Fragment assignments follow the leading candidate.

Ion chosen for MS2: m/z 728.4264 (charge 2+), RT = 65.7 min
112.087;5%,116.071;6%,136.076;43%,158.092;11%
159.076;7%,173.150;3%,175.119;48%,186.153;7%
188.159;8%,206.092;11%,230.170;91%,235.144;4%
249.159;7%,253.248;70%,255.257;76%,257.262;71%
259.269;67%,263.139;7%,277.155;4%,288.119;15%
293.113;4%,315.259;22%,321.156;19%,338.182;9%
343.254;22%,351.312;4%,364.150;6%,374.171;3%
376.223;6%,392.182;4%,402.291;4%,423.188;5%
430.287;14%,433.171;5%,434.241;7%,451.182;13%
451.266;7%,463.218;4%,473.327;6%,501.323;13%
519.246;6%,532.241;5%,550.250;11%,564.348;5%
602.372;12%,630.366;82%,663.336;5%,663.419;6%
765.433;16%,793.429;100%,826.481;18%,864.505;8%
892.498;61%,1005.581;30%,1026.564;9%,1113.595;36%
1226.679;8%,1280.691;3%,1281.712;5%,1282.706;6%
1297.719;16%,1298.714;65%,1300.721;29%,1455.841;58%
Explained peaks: 175.119 -> y1; 338.182 -> y2; 451.266 -> y3; 564.348 -> y4; 663.419 -> y5; 826.481 -> y6; 1026.564 -> y8; 1113.595 -> y9; 343.254 -> b1; 430.287 -> b2; 501.323 -> b3; 630.366 -> b4; 793.429 -> b5; 892.498 -> b6; 1005.581 -> b7; 158.092 -> y1-NH3; 321.156 -> y2-NH3; 434.241 -> y3-NH3; 315.259 -> a1; 402.291 -> a2; 473.327 -> a3; 602.372 -> a4; 765.433 -> a5; 864.505 -> a6; 1455.841 -> p; 159.076 -> int SA; 235.144 -> int YV-CO; 249.159 -> int LY-CO; 263.139 -> int YV; 277.155 -> int LY; 288.119 -> int SAE; 293.113 -> int EY; 364.150 -> int AEY; 374.171 -> int EYV-H2O; 376.223 -> int YVL; 392.182 -> int EYV; 451.182 -> int SAEY; 463.218 -> int AEYV; 112.087 -> immonium R-NH3; 136.076 -> immonium Y; 230.170 -> tag ion
Peptide: (+229.16)-LSAEYVLLYR
Chance of being right: 99%
Could also be: none
Mods: a TMT 6/10/11-plex tag on the N-terminus | Molecular formula: C66[13C]4H111N14[15N]O18 | Calculated monoisotopic mass: 1454.8336 Da | Explained intensity: 63% | Bond coverage: 9 of 9 | Stretches of unproven order: none

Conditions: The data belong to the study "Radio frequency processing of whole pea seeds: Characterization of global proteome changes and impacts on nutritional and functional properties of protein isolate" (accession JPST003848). Sample species: Lathyrus oleraceus subsp. oleraceus. Experimental condition: material: seed protein isolate. Digested with trypsin. Mass spectrometer: Q Exactive.